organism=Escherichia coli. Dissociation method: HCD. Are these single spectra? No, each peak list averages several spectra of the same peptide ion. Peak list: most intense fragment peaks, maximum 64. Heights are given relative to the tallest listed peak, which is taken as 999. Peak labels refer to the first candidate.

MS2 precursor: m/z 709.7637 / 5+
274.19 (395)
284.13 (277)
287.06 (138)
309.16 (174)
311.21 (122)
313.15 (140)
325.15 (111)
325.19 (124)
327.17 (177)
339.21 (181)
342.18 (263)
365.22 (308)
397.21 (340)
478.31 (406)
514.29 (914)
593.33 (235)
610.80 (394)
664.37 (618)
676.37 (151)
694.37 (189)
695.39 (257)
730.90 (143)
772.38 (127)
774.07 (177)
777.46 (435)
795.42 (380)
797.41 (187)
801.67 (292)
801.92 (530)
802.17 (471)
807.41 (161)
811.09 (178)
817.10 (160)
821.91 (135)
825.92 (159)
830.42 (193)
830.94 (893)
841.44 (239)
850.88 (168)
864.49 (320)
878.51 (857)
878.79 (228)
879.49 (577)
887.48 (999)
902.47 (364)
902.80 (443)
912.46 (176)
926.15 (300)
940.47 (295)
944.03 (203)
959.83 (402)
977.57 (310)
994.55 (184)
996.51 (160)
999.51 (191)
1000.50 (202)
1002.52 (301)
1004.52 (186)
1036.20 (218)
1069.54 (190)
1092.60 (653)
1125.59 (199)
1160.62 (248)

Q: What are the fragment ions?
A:
y3 365.22
y4 478.31
y5 593.33
y6 664.37
y7 777.46
y8 878.51
y9 977.57
y10 1092.60
y12 2+ 676.37
y16 2+ 940.47
y17 2+ 1004.52
y20 2+ 1160.62
y20 3+ 774.07
y22 3+ 878.79
y23 3+ 902.47
y24 3+ 926.15
y25 3+ 959.83
y26 3+ 1002.52
y27 3+ 1036.20
b3 342.18
b3-NH3 325.15
int. PTQ-H2O 309.16
int. NPT 313.15
int. INP 325.19
int. PTQ 327.17
y23 3+ isotope 902.80

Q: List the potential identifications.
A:
  NINPTQTAAWQALQKHFDEMKDVTIADLFAK	near certain, 99%

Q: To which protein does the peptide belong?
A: Glucose-6-phosphate isomerase (pgi, P0A6T1), residues 3 to 33.

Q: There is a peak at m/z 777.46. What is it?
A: m/z 777.46 is labelled y7, which refers to the last 7 residues (IADLFAK), charge 1+.

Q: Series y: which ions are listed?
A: y3, y4, y5, y6, y7, y8, y9, y10, y12, y16, y17, y20, y22, y23, y24, y25, y26 and y27.